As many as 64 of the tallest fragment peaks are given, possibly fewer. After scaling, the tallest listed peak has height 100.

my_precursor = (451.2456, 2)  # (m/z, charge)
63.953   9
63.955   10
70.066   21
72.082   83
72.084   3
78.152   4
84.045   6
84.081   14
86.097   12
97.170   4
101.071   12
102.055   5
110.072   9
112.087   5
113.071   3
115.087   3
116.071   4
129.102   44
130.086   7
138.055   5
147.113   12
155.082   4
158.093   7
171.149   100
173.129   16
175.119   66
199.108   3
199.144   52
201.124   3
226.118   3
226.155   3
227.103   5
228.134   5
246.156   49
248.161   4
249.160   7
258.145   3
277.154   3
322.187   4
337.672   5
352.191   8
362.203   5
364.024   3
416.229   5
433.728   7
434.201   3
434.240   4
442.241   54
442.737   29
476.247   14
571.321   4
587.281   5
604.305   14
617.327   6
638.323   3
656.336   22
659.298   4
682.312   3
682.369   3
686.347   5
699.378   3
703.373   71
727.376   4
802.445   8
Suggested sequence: QRELEAR
Confidence: medium
Marked peaks:
84.045,imm(E-H2O)
86.097,imm(L/I)
101.071,a1
102.055,imm(E)
112.087,imm(R-NH3)
158.093,y1-NH3
175.119,y1
246.156,y2
442.241,precursor-H2O^2+
442.737,precursor-NH3^2+
617.327,y5
638.323,b5-H2O
656.336,b5
699.378,a6
727.376,b6
Likely co-fragmented peptide: VVVQNSQK, charge 2, m/z 451.26; its peaks: y1 147.113, b2 199.144, y3 362.203, y4 476.247, y5 604.305, y6 703.373, y7 802.445

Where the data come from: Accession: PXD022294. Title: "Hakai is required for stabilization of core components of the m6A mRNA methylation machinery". Source species: Drosophila melanogaster. Sample details: strain: S2R+; material: cells; genotype: control knockdown (lacZ dsRNA). The enzyme used for digestion was trypsin. Instrument: Q Exactive Plus, HCD.